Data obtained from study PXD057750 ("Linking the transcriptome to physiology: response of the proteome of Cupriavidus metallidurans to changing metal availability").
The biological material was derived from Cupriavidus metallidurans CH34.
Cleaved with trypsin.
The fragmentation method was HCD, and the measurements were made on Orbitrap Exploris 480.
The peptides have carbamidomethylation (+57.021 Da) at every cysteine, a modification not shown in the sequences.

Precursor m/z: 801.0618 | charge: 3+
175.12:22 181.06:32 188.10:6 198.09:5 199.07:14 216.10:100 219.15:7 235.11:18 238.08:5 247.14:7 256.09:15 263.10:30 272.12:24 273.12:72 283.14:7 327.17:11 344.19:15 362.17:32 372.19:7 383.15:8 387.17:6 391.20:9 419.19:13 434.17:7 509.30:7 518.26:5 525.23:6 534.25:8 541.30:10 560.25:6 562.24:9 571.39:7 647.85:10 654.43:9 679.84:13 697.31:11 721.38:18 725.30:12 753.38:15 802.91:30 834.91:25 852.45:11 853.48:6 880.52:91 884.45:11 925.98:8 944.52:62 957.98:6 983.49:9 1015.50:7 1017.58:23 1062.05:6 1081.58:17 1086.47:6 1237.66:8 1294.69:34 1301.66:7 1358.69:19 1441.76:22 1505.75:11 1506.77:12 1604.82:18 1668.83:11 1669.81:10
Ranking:
1) SQGVDFVYFGGYHPEM(+15.99)GLLLR (prob. 99%)
Modified residues: oxidation on M16
Calculated mass: 2400.1573 Da
Error: +2.6 ppm
Intensity explained: 84%
Bonds covered: 13 of 20
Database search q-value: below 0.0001
From protein: Leucine/isoleucine/valine transporter subunit, periplasmic-binding component of ABC superfamily (livK1, Q1LKG9)
Location: 220-240
Order not shown by the fragments: S1-Q2, G11-Y12, P14-M16, G17-L20
Labelled peaks: 216.10 b2; 880.52 y8-64; 273.12 b3; 944.52 y8; 1294.69 y12-64; 362.17 internal VDF; 263.10 internal DF; 802.91 y14-64^2+; 834.91 y14^2+; 272.12 internal GVD; 1017.58 y9-64; 1441.76 y13-64; 175.12 y1; 1358.69 y12; 235.11 internal DF-28; 1604.82 y14-64; 721.38 y13-64^2+; 1081.58 y9; 344.19 a4; 256.09 b3-17; 753.38 y13^2+; 199.07 b2-17; 679.84 y12^2+; 419.19 internal GVDF; 1506.77 y13 iso1; 1505.75 y13; 852.45 y15-64^2+; 884.45 y15^2+; 647.85 y12-64^2+; 541.30 y9^2+; 983.49 y17-64^2+; 654.43 y6-64; 925.98 y16-64^2+; 1237.66 y11-64; 247.14 internal FV; 571.39 y5; 219.15 internal FV-28; 509.30 y9-64^2+; 372.19 b4; 1301.66 y11; 1015.50 y17^2+; 957.98 y16^2+; 525.23 internal DFVY; 188.10 a2; 198.09 b2-18